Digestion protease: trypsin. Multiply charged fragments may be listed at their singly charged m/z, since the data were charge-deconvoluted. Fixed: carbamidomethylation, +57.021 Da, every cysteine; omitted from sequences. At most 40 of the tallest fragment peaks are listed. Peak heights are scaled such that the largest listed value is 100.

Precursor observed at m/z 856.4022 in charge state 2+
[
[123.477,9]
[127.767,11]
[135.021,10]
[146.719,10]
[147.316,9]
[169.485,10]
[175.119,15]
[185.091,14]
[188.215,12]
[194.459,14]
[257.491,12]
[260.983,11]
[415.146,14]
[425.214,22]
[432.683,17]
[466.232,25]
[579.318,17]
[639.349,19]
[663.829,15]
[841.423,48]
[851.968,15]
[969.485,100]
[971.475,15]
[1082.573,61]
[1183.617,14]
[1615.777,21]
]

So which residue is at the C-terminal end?
Arginine, written R.

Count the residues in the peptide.
Number of residues: 15.

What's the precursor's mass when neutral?
The m/z less the proton mass (1.00728), all multiplied by 2, is 1710.790 Da.

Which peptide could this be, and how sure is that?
{"PSDDNTLQAMTISYR": 0.99}

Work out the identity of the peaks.
ion	m/z
y8	969.485
y9	1082.573
y7	841.423
y3	425.214
y5	639.349
y1	175.119
y10	1183.617
b4	415.146
b2	185.091

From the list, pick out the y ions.
y1, y3, y5, y7, y8, y9 and y10.

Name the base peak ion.
Peak m/z 969.485 -> y8: the last 8 residues (QAMTISYR), charge 1+.

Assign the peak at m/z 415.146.
The peak at m/z 415.146 comes from b4, that is, the first 4 residues (PSDD), charge 1+.